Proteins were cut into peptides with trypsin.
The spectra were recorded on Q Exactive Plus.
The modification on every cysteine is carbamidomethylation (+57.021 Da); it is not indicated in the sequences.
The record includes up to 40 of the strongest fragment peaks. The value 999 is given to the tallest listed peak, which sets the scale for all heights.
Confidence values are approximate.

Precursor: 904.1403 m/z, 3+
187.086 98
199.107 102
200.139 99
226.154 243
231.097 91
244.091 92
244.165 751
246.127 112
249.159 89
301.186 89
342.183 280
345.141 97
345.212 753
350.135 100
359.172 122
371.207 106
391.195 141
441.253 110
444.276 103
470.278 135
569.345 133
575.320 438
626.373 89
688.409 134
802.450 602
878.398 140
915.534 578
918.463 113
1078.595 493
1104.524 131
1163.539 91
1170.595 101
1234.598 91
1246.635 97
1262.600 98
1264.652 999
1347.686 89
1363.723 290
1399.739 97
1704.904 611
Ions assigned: y2 at 244.17; y3 at 345.21; y4 at 444.28; y5 at 575.32; y6 at 688.41; y7 at 802.45; y8 at 915.53; y9 at 1078.60; y11 at 1264.65; y12 at 1363.72; y15 at 1704.90; y20^2 at 1170.60; b3 at 371.21; b7 at 878.40; b10 at 1234.60; b11 at 1347.69; y2-18 at 226.15; y11-18 at 1246.64; internal TP at 199.11; internal TE at 231.10; internal EN at 244.09; internal PML at 342.18; internal TEN at 345.14; internal GEY at 350.14; internal AWT at 359.17; internal YLN at 391.20; internal PMLV at 441.25; internal KPML at 470.28
Ranked matches: {"IAWTENYKPMLVGEYLNIMVTPK": "confident"}
Monoisotopic mass: 2709.3910 Da; Precursor mass error: +3.0 ppm; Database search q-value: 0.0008; Neutral mass: 2709.399 Da; Termini: one end was not made by the enzyme